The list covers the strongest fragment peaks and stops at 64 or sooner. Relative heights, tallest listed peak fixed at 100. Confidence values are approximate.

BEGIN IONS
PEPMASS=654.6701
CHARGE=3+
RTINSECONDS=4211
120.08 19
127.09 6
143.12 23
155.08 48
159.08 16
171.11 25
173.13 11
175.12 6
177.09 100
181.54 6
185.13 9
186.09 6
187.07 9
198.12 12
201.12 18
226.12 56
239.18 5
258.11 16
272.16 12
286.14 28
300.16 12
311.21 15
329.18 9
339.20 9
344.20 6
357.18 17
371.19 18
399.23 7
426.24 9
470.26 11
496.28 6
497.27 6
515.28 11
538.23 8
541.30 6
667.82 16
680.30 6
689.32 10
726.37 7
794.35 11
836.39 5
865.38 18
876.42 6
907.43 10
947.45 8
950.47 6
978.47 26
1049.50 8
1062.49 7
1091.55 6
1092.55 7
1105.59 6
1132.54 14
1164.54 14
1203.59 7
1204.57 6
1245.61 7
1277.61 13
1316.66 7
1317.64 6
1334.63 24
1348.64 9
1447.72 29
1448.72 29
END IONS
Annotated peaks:
m/z 143.12: a2
m/z 159.08: y2-H2O
m/z 171.11: b2
m/z 177.09: y2
m/z 226.12: internal-PGA
m/z 258.11: internal-ADA
m/z 272.16: y3-H2O
m/z 286.14: b3
m/z 300.16: internal-DAL
m/z 329.18: a4
m/z 339.20: internal-LPGA
m/z 357.18: b4
m/z 371.19: internal-ADAL
m/z 426.24: internal-PGALS
m/z 470.26: b5
m/z 497.27: y6-H2O
m/z 515.28: y6
m/z 541.30: b6
m/z 667.82: b14++
m/z 726.37: b8
m/z 1334.63: b14
m/z 1447.72: b15
m/z 1448.72: b15 13C
Proposed peptide: VADALANAAGHLDDLPGALSA, 0.90
PTMs: none
Elemental formula: C84H136N24O30
Matched intensity: 54%
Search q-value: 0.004
Measured neutral mass: 1960.988 Da
Order not shown by the fragments: V1-A2, N7-A8, A9-D14, P16-L19, S20-A21

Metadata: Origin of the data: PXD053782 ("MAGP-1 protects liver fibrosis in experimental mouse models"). The analysed material came from Mus musculus. Conditions of this sample: material: liver extracellular matrix scaffold; genotype: wild type (Mfap2+/+ littermate); treatment: carbon tetrachloride (CCl4) injection; time: 8 weeks of CCl4; extract: decellularized insoluble matrix, in-solution digest. The proteins had been digested by trypsin. MS2 spectra: HCD, acquired on LTQ Orbitrap Elite.